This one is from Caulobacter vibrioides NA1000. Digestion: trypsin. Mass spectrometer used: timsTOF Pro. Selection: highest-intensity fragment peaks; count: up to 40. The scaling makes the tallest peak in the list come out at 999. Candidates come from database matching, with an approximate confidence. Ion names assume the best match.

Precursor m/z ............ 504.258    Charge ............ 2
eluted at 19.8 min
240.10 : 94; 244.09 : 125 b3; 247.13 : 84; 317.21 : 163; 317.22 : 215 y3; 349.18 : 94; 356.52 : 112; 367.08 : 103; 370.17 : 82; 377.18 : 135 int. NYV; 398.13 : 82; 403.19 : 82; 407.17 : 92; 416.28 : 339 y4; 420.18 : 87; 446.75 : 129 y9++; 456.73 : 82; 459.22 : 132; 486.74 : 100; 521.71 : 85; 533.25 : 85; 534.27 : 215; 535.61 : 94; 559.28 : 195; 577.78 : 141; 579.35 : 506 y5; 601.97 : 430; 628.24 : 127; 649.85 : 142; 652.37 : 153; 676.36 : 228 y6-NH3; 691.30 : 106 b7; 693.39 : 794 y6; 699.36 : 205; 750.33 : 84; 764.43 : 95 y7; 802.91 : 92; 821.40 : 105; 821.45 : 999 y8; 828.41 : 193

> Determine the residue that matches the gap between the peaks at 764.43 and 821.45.
Observed 57.02, residue mass 57.02, matched to glycine (G).

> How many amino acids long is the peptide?
Residues: 10.

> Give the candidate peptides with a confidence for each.
1. DAGANYVVAK	very strong

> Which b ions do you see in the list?
b3 and b7.

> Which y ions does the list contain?
y3, y4, y5, y6, y7, y8 and y9.

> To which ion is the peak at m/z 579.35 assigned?
The m/z 579.35 peak is y5, meaning the last 5 residues (YVVAK), charge 1+.